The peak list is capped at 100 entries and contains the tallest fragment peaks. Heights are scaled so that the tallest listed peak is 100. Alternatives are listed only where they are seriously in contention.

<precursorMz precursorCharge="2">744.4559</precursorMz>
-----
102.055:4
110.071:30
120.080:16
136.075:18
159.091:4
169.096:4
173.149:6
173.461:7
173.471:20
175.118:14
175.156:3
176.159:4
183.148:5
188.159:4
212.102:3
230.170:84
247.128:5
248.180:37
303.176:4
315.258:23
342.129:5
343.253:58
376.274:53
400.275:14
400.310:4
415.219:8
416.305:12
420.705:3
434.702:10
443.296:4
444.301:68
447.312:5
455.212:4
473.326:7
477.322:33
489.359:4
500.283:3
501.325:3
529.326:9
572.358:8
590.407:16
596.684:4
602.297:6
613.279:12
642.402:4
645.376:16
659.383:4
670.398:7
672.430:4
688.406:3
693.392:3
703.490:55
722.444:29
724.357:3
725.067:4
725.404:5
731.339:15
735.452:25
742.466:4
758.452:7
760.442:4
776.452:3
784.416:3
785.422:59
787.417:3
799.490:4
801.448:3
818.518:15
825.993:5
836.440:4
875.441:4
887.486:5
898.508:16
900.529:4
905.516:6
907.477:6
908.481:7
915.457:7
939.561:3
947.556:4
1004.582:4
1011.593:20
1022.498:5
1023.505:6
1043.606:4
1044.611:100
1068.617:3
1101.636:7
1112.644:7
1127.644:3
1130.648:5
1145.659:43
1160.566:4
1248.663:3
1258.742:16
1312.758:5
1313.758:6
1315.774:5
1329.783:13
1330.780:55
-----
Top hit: (tmt)-LTPEDLLTK(tmt)
Confidence: almost certain
Competing matches: nothing close
Modifications: a TMT 6/10/11-plex tag on the N-terminus and a TMT 6/10/11-plex tag on K9
Molecular formula: C62[13C]8H120N12[15N]2O20
Theoretical neutral mass: 1486.9012 Da
Mass error: -2.7 ppm
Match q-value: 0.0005
Protein's organism: Chaetomium thermophilum
Explained peaks: 102.06 = imm. E | 230.17 = whole tag | 315.26 = a1 | 342.13 = PED internal | 343.25 = b1 | 376.27 = y1 | 416.31 = a2 | 444.30 = b2 | 455.21 = PEDL internal | 477.32 = y2 | 590.41 = y3 | 642.40 = a4 | 670.40 = b4 | 703.49 = y4 | 735.45 = prec-H2O++ | 785.42 = b5 | 818.52 = y5 | 898.51 = b6 | 947.56 = y6 | 1011.59 = b7 | 1044.61 = y7 | 1112.64 = b8 | 1127.64 = y8-H2O | 1145.66 = y8

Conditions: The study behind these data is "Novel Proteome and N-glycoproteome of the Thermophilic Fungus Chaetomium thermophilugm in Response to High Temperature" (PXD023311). In terms of species, the sample is from Thermochaetoides thermophila. Experimental condition: strain: CGMCC 3.17990; material: mycelium; medium: CCM medium; time: 3 days growth; temperature: 30, 50 and 55 °C mixed in one TMT set; fraction: 5. Digestion protease: trypsin. Mass spectrometer: Q Exactive Plus. Fragmentation method: HCD.